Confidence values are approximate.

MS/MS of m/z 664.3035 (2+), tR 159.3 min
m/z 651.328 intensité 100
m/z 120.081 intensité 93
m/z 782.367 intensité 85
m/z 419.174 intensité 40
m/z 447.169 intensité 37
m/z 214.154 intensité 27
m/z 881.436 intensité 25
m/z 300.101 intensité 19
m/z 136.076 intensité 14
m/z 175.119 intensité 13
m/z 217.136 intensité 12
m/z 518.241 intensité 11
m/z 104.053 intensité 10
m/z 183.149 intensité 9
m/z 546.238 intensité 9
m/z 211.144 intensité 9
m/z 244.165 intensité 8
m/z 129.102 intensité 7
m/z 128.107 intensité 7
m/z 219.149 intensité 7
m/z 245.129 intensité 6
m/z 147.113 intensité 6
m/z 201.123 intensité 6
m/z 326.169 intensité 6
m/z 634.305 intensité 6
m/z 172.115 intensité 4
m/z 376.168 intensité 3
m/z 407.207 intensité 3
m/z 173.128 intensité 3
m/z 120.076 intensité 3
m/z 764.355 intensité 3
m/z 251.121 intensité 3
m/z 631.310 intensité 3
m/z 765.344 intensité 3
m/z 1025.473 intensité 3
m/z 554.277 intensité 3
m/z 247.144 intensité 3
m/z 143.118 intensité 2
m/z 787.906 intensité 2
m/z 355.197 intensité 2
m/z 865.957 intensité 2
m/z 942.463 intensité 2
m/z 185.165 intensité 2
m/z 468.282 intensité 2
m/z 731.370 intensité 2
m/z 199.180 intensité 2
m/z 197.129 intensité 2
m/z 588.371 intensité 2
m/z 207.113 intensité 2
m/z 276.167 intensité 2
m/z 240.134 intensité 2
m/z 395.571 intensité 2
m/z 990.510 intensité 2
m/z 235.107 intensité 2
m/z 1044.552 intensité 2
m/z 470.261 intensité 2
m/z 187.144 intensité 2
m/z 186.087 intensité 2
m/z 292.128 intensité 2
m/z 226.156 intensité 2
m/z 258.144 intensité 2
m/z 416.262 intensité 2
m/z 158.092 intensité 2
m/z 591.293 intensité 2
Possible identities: {"[Gln->pyro-Glu]-QGMFVMPFMTR": 0.99}
Mods: cyclisation to pyroglutamate on the N-terminus | Chemical formula: C60H90N14O14S3 | Monoisotopic mass: 1326.5923 Da | Precursor error: +0.1 ppm | Order not fixed by the main ion series: Q1-M3
Ions assigned:
  651.33 y5
  120.08 imm(F)
  782.37 y6
  419.17 a4
  447.17 b4
  881.44 y7
  300.10 b3
  175.12 y1
  518.24 a5
  104.05 imm(M)
  546.24 b5
  219.15 int FV-CO
  245.13 int PF
  326.17 y5^2+
  634.31 y5-NH3
  376.17 int MPF
  407.21 y3
  764.36 y6-H2O
  765.34 y6-NH3
  554.28 y4
  247.14 int FV
  276.17 y2
  158.09 y1-NH3

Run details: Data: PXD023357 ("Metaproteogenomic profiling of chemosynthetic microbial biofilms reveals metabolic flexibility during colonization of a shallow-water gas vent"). Sample details: organism: microbial mat metagenome (Epsilon- and Gammaproteobacteria); material: filamentous microbial biofilm; setting: shallow-water marine gas vent, about 3 m depth; extract: total protein, Laemmli buffer and urea, in-gel trypsin digest; method: label-free nanoLC-MS/MS, C18, Q Exactive HF, data-dependent acquisition. enzyme=trypsin.